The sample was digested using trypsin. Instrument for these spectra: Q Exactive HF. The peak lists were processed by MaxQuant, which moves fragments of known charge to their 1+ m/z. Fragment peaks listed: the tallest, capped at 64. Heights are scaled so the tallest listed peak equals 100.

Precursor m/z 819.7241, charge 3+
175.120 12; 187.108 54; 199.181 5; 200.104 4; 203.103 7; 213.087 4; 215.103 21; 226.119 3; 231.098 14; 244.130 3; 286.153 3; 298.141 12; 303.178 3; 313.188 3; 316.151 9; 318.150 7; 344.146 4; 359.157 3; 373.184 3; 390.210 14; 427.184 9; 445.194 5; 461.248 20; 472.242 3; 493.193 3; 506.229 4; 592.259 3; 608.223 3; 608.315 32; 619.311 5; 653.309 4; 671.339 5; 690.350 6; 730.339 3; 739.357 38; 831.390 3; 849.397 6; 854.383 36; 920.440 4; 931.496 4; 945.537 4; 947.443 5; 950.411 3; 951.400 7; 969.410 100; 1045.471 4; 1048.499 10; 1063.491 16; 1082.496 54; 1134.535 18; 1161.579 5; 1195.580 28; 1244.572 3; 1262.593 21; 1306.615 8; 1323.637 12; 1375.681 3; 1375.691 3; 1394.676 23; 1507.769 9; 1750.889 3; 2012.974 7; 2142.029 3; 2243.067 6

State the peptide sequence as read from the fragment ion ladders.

Precursor record: m/z 819.7241 | charge 3+ | neutral mass 2456.150 Da.

Reading from the C-terminal end, the y series starts at water plus a proton (19.018):
y1 175.120: +156.102 = R
y2 303.178: +128.058 = Q
y3 390.210: +87.032 = S
y4 461.248: +71.038 = A
y5 608.315: +147.067 = F
y6 739.357: +131.042 = M
y7 854.383: +115.026 = D
y8 969.410: +115.027 = D
y9 1082.496: +113.086 = L/I
y10 1195.580: +113.084 = L/I
y11 1323.637: +128.057 = Q
y12 1394.676: +71.039 = A
y13 1507.769: +113.093 = L/I
y15 1750.889: +243.120 = maybe D + K, or G + W, or R + S; order not shown
y17 2012.974: +262.085 = maybe D + F, or M + M; order not shown
y18 2142.029: +129.055 = E
y19 2243.067: +101.038 = T
Final y -> MH+: 214.09 = maybe D + V; order not shown

Starting from a proton (1.007), the b series reads from the N-terminus:
b2 215.103: +214.096 = maybe D + V; order not shown
b3 316.151: +101.048 = T
b4 445.194: +129.043 = E
b5 592.259: +147.065 = F
b 950.411: +358.152 = an open gap
b 1063.491: +113.080 = L/I
b 1134.535: +71.044 = A
b 1262.593: +128.058 = Q
b 1375.681: +113.088 = L/I

Between the cleavages of b 592.259 and y 1750.889, by the precursor mass: 115.02 = D

What the steps support is (214.096 Da)TEFD(243.120 Da)LAQLLDDMFASQR; they leave the rest open. L = Leu or Ile.

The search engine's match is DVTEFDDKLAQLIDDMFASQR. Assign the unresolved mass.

DV accounts for the 214.096 gap (calc. 214.095).
DK accounts for the 243.120 gap (calc. 243.122).
The whole peptide comes to 2456.153 Da, against 2456.150 measured.

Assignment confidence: almost certain
What each peak is: 175.120 y1 | 187.108 a2 | 200.104 internal AQ | 203.103 internal TE-28 | 213.087 internal TE-18 | 215.103 b2 | 231.098 internal TE | 244.130 internal DK | 286.153 y2-17 | 298.141 b3-18 | 303.178 y2 | 313.188 internal LAQ | 316.151 b3 | 344.146 internal IDD | 359.157 internal DDK | 373.184 y3-17 | 390.210 y3 | 427.184 b4-18 | 445.194 b4 | 461.248 y4 | 472.242 internal DDKL | 493.193 internal TEFD | 506.229 internal FDDK | 592.259 b5 | 608.315 y5 | 739.357 y6 | 854.383 y7 | 950.411 b8 | 951.400 y8-18 | 969.410 y8 | 1063.491 b9 | 1082.496 y9 | 1134.535 b10 | 1195.580 y10 | 1244.572 b11-18 | 1262.593 b11 | 1306.615 y11-17 | 1323.637 y11 | 1375.681 b12 | 1394.676 y12 | 1507.769 y13 | 1750.889 y15 | 2012.974 y17 | 2142.029 y18 | 2243.067 y19